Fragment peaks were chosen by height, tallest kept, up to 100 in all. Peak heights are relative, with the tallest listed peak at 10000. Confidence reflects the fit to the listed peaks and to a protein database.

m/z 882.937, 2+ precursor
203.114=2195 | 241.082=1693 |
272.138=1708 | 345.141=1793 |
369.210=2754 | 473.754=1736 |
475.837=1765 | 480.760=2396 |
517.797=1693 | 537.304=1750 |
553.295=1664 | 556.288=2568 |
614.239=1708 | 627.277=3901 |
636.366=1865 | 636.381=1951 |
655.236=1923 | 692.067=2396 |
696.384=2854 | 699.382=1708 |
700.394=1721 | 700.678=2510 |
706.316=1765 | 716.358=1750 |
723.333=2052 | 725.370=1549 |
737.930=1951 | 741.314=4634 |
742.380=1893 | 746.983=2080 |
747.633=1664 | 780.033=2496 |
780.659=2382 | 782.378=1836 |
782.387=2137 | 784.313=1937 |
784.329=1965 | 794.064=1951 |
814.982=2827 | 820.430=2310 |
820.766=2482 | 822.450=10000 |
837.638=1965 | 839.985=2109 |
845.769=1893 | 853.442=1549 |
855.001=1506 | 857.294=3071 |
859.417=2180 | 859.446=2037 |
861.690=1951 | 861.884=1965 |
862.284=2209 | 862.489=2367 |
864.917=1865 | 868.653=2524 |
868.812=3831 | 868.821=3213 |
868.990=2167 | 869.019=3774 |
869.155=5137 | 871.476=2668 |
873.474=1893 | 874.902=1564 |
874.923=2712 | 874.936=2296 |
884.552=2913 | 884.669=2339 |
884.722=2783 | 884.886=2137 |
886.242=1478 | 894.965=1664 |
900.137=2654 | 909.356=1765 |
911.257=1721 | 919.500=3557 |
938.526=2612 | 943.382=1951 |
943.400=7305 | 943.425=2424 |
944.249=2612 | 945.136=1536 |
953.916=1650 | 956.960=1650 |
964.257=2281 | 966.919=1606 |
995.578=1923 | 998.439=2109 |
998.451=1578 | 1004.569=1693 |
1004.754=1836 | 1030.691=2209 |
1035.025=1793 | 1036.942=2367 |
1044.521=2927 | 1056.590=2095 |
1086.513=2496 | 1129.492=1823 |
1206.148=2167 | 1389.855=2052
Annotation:
- y(9), 943.400
- y(10) +W, 1129.492
- b(4), 369.210
- b(7) +PVA, 636.366
- b(8) +W, 822.450
- b(9) +P, 919.500
- y(6)-NH3, 614.239
- y(7)-H2O, 741.314
Putative IDs:
1) VPATPVAWPSQEGQNPS | 90%
Modified residues: none
Molecular formula: C78H117N21O26
Bond coverage: 4 of 16
Protein: Carbamoyl-phosphate synthase [ammonia], mitochondrial (Cps1, Q8C196)
Location: 1403-1419
Organism: Mus musculus
Residues the ladder does not order: V1-T4, P5-A7, S10-S17

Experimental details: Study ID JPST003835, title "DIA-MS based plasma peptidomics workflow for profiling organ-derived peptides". Sampled organism(s): Mus musculus. The samples were not digested with a protease. Tandem mass spectra were obtained on timsTOF HT.